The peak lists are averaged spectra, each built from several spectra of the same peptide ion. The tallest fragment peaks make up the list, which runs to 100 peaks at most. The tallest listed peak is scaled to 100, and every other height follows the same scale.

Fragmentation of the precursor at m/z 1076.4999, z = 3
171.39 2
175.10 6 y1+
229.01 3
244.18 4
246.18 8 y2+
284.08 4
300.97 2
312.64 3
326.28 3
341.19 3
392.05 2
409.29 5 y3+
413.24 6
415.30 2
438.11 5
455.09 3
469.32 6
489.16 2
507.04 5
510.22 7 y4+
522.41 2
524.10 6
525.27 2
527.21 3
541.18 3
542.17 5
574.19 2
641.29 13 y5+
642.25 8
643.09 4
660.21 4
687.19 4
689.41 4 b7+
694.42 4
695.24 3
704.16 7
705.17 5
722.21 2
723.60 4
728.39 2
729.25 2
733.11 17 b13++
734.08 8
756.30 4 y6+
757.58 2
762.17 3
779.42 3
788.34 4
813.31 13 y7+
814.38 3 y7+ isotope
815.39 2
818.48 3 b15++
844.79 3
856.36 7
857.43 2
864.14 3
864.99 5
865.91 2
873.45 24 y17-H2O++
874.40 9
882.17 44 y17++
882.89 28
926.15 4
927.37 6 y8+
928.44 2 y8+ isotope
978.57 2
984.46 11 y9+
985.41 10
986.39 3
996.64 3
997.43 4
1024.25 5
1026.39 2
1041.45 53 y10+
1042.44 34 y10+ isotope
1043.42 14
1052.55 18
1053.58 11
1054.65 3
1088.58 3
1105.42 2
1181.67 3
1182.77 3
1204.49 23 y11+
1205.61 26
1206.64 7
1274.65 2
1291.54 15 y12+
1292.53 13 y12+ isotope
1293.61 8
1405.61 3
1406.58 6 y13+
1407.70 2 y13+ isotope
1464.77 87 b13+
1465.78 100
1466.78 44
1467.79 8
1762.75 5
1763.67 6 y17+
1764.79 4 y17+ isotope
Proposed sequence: LYGKAVGLHYFSKGNGEN[Deamidated]SYGGNGDMTYAR
Match confidence: long shot
Runners-up: LYGKAVGLHYFSKGNGENSYGGN[Deamidated]GDMTYAR, long shot; LYGKAVGLHYFSKGN[Deamidated]GENSYGGNGDMTYAR, long shot

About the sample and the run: Sample from Escherichia coli. Fragmentation by HCD. The fragment scans are low resolution (about ±0.5 m/z).